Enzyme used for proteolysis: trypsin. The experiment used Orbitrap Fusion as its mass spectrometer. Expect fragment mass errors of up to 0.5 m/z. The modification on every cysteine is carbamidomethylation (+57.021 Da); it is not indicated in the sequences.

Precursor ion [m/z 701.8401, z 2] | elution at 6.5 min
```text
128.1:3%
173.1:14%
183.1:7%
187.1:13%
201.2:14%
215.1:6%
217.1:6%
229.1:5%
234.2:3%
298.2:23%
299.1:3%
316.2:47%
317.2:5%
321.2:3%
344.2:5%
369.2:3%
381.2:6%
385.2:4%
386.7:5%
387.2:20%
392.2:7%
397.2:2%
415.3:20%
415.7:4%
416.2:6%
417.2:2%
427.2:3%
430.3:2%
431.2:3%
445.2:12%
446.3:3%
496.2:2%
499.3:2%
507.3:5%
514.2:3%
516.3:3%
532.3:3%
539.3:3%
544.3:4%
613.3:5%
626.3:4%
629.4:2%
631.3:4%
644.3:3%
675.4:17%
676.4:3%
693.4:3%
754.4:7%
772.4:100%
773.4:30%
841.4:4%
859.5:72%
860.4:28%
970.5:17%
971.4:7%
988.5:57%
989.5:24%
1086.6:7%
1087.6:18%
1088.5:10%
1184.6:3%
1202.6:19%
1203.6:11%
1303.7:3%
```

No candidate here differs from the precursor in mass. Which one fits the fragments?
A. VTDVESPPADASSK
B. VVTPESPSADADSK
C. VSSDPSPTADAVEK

Pick A, VTDVESPPADASSK.

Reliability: 99%
Peak annotations:
* 173.1 = a2+
* 183.1 = b2-H2O+
* 201.2 = b2+
* 217.1 = y2-NH3+
* 234.2 = y2+
* 298.2 = b3-H2O+
* 316.2 = b3+
* 321.2 = y3+
* 386.7 = y8++
* 387.2 = a4+
* 392.2 = y4+
* 397.2 = b4-H2O+
* 415.3 = b4+
* 430.3 = y9++
* 507.3 = y5+
* 516.3 = a5+
* 544.3 = b5+
* 613.3 = b6-H2O+
* 631.3 = b6+
* 675.4 = y7+
* 676.4 = y7+ M+1
* 754.4 = y8-H2O+
* 772.4 = y8+
* 773.4 = y8+ M+1
* 841.4 = y9-H2O+
* 859.5 = y9+
* 860.4 = y9+ M+1
* 970.5 = y10-H2O+
* 988.5 = y10+
* 989.5 = y10+ M+1
* 1087.6 = y11+
* 1088.5 = y11+ M+1
* 1184.6 = y12-H2O+
* 1202.6 = y12+
* 1203.6 = y12+ M+1
* 1303.7 = y13+